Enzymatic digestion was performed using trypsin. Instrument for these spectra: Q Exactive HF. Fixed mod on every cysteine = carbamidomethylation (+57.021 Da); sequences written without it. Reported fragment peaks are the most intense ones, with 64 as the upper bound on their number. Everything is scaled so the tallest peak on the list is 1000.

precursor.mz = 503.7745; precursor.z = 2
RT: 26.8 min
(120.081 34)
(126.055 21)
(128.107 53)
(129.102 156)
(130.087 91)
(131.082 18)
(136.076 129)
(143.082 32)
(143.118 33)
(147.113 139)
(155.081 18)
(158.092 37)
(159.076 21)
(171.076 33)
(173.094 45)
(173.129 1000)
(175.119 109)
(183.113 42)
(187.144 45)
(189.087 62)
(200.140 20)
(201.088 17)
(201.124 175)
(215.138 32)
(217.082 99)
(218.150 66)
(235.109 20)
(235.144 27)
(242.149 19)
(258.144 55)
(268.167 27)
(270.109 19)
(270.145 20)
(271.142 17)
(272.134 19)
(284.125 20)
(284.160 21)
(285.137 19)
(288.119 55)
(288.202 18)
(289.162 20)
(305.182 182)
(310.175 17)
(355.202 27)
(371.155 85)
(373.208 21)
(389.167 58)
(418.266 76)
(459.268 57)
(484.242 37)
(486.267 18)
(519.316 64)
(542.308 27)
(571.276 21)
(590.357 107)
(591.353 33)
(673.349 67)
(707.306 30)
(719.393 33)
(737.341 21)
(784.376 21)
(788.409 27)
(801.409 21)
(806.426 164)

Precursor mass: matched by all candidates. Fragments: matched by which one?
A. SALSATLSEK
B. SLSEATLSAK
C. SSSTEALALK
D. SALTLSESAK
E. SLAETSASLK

SLSEATLSAK, option B. Count the b and y ions that match: 3 for A, 8 for B, 1 for C, 5 for D and 4 for E.

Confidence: 99%
Ions assigned: 129.102 (y1-18); 130.087 (y1-17); 131.082 (internal-SA-28); 147.113 (y1); 155.081 (internal-AT-18); 159.076 (internal-SA); 173.094 (internal-AT); 173.129 (a2); 183.113 (b2-18); 187.144 (internal-TL-28); 189.087 (internal-SE-28); 200.140 (y2-18); 201.088 (internal-EA); 201.124 (b2); 215.138 (internal-TL); 217.082 (internal-SE); 218.150 (y2); 270.109 (internal-SEA-18); 270.145 (b3-18); 288.119 (internal-SEA); 305.182 (y3); 373.208 (internal-ATLS); 389.167 (internal-SEAT); 418.266 (y4); 519.316 (y5); 571.276 (b6-18); 719.393 (y7); 788.409 (y8-18); 806.426 (y8)